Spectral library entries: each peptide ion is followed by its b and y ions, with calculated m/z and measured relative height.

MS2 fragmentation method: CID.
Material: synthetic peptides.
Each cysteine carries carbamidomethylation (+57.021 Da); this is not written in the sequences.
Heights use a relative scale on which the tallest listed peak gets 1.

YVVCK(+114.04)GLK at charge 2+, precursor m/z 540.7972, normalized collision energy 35
260.197=0.020 y2;263.139=0.210 b2;317.218=0.060 y3;360.197=0.010 y5²⁺;362.207=0.040 b3
382.692=0.150 b5²⁺;409.731=0.180 y6²⁺;411.202=0.040 b6²⁺;459.265=0.020 y7²⁺;522.238=0.030 b4
559.356=0.060 y4;719.387=0.220 y5;764.376=1.000 b5;818.455=0.520 y6;821.397=0.010 b6
917.524=0.010 y7;934.482=0.070 b7

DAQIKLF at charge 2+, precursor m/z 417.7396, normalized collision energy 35
166.086=0.320 y1;187.071=0.260 b2;279.170=0.220 y2;315.130=0.340 b3;324.708=0.870 y5²⁺
335.200=0.040 b6²⁺;360.226=0.070 y6²⁺;407.265=0.350 y3;428.214=0.220 b4;520.349=1.000 y4
556.309=0.100 b5;648.408=0.550 y5;669.393=0.540 b6

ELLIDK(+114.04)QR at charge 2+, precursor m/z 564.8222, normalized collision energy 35
175.119=0.060 y1;243.134=0.210 b2;303.178=0.130 y2;330.675=0.020 y4²⁺;356.218=0.220 b3
387.217=0.170 y5²⁺;443.759=0.480 y6²⁺;469.302=0.120 b4;477.766=0.040 b7²⁺;500.301=0.100 y7²⁺
545.315=0.320 y3;584.329=0.040 b5;660.342=1.000 y4;773.426=0.550 y5;826.467=0.080 b6
886.510=0.280 y6;954.525=0.050 b7;999.595=0.010 y7

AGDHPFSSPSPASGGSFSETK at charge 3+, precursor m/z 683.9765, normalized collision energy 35
239.606=0.020 b5²⁺;244.093=0.020 b3;248.160=0.030 y2;313.140=0.010 b6²⁺;356.656=0.020 b7²⁺
377.203=0.020 y3;381.152=0.030 b4;400.172=0.020 b8²⁺;406.693=0.010 y8²⁺;448.698=0.020 b9²⁺
450.209=0.040 y9²⁺;464.235=0.050 y4;478.204=0.020 b5;485.727=0.020 y10²⁺;492.215=0.130 b10²⁺
534.254=1.000 y11²⁺;540.741=0.060 b11²⁺;576.259=0.390 b12²⁺;577.770=0.080 y12²⁺;611.304=0.190 y5
619.775=0.210 b13²⁺;625.273=0.050 b6;626.296=0.130 y13²⁺;648.286=0.240 b14²⁺;669.812=0.090 y14²⁺
676.797=0.020 b15²⁺;698.336=0.050 y6;712.305=0.050 b7;713.328=0.020 y15²⁺;720.313=0.040 b16²⁺
755.357=0.180 y7;793.847=0.070 b17²⁺;799.337=0.120 b8;812.378=0.340 y8;835.389=0.030 y17²⁺
837.363=0.050 b18²⁺;896.390=0.050 b9;899.411=0.310 y9;901.884=0.080 b19²⁺;903.918=0.030 y18²⁺
952.408=0.090 b20²⁺;961.432=0.070 y19²⁺;970.448=0.090 y10;983.422=0.420 b10;1067.500=0.110 y11
1151.512=0.020 b12;1154.532=0.020 y12

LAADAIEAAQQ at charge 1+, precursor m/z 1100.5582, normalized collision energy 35
442.230=0.030 b5;546.252=0.070 y5;555.314=0.050 b6;659.336=0.030 y6;684.356=0.240 b7
730.373=0.030 y7;755.393=0.490 b8;826.430=0.770 b9;916.437=0.030 y9;954.489=1.000 b10

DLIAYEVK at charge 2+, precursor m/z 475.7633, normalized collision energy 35
229.118=0.490 b2;246.181=0.030 y2;342.202=0.440 b3;361.708=0.060 y6²⁺;375.224=0.040 y3
413.239=0.130 b4;538.287=0.200 y4;576.303=0.030 b5;609.324=0.970 y5;705.345=0.030 b6
722.408=1.000 y6;804.414=0.050 b7

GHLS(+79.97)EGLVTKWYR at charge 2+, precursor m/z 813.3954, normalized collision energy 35
308.172=0.320 b3;331.121=0.070 b6²⁺;338.182=0.250 y2;387.663=0.040 b7²⁺;426.740=0.130 y6²⁺
437.197=0.110 b8²⁺;475.170=0.140 b4;483.282=0.140 y7²⁺;487.721=0.090 b9²⁺;511.793=0.090 y8²⁺
524.262=0.740 y3;551.768=0.220 b10²⁺;576.314=0.080 y9²⁺;604.213=0.300 b5;644.808=0.080 b11²⁺
652.357=0.460 y4;659.813=0.140 y10²⁺;661.234=0.260 b6;716.355=0.500 y11²⁺;726.340=0.270 b12²⁺
753.404=1.000 y5;774.318=0.570 b7;784.885=0.800 y12²⁺;852.473=0.520 y6;873.387=0.300 b8
965.557=0.180 y7;974.434=0.190 b9;1022.578=0.680 y8;1102.529=0.210 b10;1151.621=0.390 y9
1288.609=0.040 b11;1318.619=0.260 y10;1431.703=0.050 y11;1451.672=0.130 b12

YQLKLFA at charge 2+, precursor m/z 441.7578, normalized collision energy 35
237.123=0.070 y2;267.158=0.010 b4²⁺;292.129=0.580 b2;323.700=0.010 b5²⁺;350.207=0.020 y3
360.226=0.030 y6²⁺;397.234=0.290 b6²⁺;405.213=0.090 b3;478.302=0.150 y4;533.308=0.030 b4
591.386=1.000 y5;646.392=0.070 b5;719.445=0.050 y6;793.461=0.140 b6

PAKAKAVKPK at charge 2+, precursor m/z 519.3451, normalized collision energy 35
169.097=0.040 b2;244.166=0.620 y2;248.666=0.020 b5²⁺;271.687=0.040 y5²⁺;297.192=0.330 b3
335.734=0.060 y6²⁺;368.229=0.480 b4;371.253=0.060 y7²⁺;372.261=0.220 y3;397.766=0.310 b8²⁺
435.300=0.580 y8²⁺;446.292=0.360 b9²⁺;470.819=0.470 y9²⁺;471.329=0.440 y4;496.324=0.430 b5
542.366=0.450 y5;567.361=0.210 b6;666.430=0.890 b7;670.461=0.580 y6;741.498=0.780 y7
794.525=1.000 b8;869.593=0.170 y8;891.577=0.030 b9;940.630=0.080 y9

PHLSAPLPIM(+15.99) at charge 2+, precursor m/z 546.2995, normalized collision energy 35
166.053=0.080 y1;235.119=0.040 b2;279.137=0.040 y2;348.203=0.020 b3;358.708=0.020 b7²⁺
376.190=0.830 y3;407.235=0.130 b8²⁺;435.235=0.040 b4;463.777=0.050 b9²⁺;489.274=0.050 y4
497.773=0.020 y9²⁺;506.272=0.210 b5;586.327=0.200 y5;603.325=0.020 b6;657.364=0.050 y6
716.409=1.000 b7;744.396=0.040 y7;813.462=0.030 b8;926.546=0.290 b9

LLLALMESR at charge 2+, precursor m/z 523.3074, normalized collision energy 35
175.119=0.050 y1;227.175=0.375 b2;262.151=0.275 y2;340.259=0.225 b3;391.194=0.250 y3
410.223=0.175 y7²⁺;411.297=0.475 b4;635.318=0.450 y5;655.421=0.125 b6;706.355=0.475 y6
784.464=0.125 b7;819.439=1.000 y7;871.496=0.050 b8

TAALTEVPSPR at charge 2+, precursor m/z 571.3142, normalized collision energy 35
173.092=0.040 b2;244.129=0.180 b3;272.172=0.040 y2;357.213=0.170 b4;359.204=0.060 y3
449.753=0.010 y8²⁺;456.257=1.000 y4;458.261=0.110 b5;485.272=0.110 y9²⁺;555.325=0.360 y5
587.304=0.130 b6;684.367=0.290 y6;686.372=0.550 b7;783.425=0.050 b8;785.415=0.640 y7
870.457=0.030 b9;898.499=0.140 y8;969.536=0.160 y9